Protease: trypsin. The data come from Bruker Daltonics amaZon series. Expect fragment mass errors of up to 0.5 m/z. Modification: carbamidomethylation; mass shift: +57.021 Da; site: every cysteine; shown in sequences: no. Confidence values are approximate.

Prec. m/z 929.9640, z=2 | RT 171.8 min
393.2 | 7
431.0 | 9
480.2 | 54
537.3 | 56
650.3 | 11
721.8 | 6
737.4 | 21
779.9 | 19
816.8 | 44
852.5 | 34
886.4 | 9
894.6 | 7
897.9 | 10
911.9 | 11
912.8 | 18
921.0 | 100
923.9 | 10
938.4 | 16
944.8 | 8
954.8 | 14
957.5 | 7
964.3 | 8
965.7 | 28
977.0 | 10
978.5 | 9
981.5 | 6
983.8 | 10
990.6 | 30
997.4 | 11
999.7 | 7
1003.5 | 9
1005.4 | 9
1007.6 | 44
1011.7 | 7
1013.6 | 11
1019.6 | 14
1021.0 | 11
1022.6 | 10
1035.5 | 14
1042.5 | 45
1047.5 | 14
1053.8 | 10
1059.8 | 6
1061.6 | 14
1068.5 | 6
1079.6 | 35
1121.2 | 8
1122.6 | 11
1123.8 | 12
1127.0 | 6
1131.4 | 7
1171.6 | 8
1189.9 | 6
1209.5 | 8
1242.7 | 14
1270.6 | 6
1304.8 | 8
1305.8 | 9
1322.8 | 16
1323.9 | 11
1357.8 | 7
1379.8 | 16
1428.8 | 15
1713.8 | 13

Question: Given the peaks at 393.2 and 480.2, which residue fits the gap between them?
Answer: Taking the difference yields 87.0, in agreement with serine (S), residue mass 87.0.

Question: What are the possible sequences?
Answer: IIGFADYNIDSIGSM(+15.99)VK, probability 99%

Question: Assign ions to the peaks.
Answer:
y3: 393.2
y4: 480.2
y5: 537.3
y6: 650.3
y7: 737.4
y15++: 816.8
y8: 852.5
b8: 894.6
precursor-H2O++: 921.0
y9: 965.7
b9-NH3: 990.6
b9: 1007.6
y10-H2O: 1061.6
y10: 1079.6
b10: 1122.6
b11: 1209.5
y11: 1242.7
b12-H2O: 1304.8
b12-NH3: 1305.8
b12: 1322.8
b12 13C: 1323.9
y12: 1357.8
b13: 1379.8
y13: 1428.8

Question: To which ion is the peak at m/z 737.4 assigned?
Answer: m/z: 737.4 | Ion: y7 | Description: the last 7 residues (SIGSMVK), charge 1+

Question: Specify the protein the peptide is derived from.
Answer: Heterodisulfide reductase subunit A (DSCO28_47910, A0A5K7ZVE9, Desulfosarcina ovata), residues 613 to 629; it is shared, with other genes numbering 1.

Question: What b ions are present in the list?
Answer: b8, b9, b10, b11, b12 and b13.

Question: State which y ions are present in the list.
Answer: y3, y4, y5, y6, y7, y8, y9, y10, y11, y12, y13 and y15.